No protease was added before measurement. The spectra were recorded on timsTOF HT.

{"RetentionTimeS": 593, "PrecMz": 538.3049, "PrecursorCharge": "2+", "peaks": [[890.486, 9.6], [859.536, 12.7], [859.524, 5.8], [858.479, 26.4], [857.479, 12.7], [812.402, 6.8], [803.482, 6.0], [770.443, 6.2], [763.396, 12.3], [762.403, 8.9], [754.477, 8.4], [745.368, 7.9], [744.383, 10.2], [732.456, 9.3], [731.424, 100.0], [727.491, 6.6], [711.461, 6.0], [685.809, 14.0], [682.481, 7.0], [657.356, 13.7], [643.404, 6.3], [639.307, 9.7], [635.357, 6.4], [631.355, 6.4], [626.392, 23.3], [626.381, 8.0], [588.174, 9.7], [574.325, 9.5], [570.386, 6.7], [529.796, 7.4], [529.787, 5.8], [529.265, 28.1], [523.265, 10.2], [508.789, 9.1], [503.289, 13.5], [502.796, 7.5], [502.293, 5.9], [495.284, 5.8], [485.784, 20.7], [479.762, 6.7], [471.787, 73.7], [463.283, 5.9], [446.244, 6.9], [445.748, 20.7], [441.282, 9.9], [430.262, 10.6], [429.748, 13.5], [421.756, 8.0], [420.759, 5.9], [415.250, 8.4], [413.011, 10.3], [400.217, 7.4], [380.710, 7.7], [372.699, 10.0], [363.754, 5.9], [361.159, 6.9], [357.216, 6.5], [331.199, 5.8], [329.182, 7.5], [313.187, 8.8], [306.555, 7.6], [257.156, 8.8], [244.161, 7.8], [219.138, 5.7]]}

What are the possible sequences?
SEKPSKSLLS 99%

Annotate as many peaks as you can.
ion	m/z
y2	219.138
y7	731.424
y8	859.524
y8^2	430.262
b5	529.265
b6	657.356
b6^2	329.182
b7	744.383
b7^2	372.699
b8	857.479
b9^2	485.784
y7-H2O^2	357.216
y8-NH3^2	421.756
prec-NH3^2	529.787
internal KPS	313.187
internal PSKS	400.217
internal KPSK	441.282

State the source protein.
Zinc finger RNA-binding protein (Zfr, O88532), residues 813 to 822.

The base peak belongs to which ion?
The ion at m/z 731.424 is y7, corresponding to the last 7 residues (PSKSLLS), charge 1+.

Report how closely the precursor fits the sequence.
+2.9 ppm, based on a calculated m/z of 538.3033.

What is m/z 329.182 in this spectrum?
At m/z 329.182: b6^2, corresponding to the first 6 residues (SEKPSK), charge 2+.